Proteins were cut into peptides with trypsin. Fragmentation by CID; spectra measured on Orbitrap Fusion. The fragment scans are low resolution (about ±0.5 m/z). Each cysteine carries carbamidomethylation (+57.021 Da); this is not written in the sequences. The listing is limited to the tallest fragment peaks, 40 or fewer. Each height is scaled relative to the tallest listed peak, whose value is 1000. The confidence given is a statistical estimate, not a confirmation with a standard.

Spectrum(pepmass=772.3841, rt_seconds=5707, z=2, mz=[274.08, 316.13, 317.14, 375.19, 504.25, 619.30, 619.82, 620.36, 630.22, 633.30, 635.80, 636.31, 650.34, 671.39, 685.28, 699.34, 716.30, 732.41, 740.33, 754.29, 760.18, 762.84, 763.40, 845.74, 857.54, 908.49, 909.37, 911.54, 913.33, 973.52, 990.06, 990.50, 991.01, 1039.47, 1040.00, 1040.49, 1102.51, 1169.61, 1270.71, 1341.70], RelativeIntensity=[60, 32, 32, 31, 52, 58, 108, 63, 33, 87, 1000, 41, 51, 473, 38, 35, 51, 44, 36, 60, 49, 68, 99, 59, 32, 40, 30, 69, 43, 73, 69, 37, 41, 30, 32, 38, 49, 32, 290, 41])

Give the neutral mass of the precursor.
1542.754 Da. Working: subtract the proton mass 1.00728 from the m/z, then multiply by 2.

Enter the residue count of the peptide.
Residues: 14.

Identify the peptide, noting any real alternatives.
AMAPAEQLVEEVEK, 99%

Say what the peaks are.
274.08	b3
375.19	y3
504.25	y4
633.30	y5
635.80	y11^2
671.39	y12^2
699.34	b7
732.41	y6
763.40	prec-H2O^2
911.54	b9
973.52	y8
1040.49	b10
1102.51	y9
1169.61	b11
1270.71	y11
1341.70	y12

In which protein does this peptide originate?
Clathrin heavy chain (AB1Y20_005212, A0AB34J4Q6), residues 239 to 252.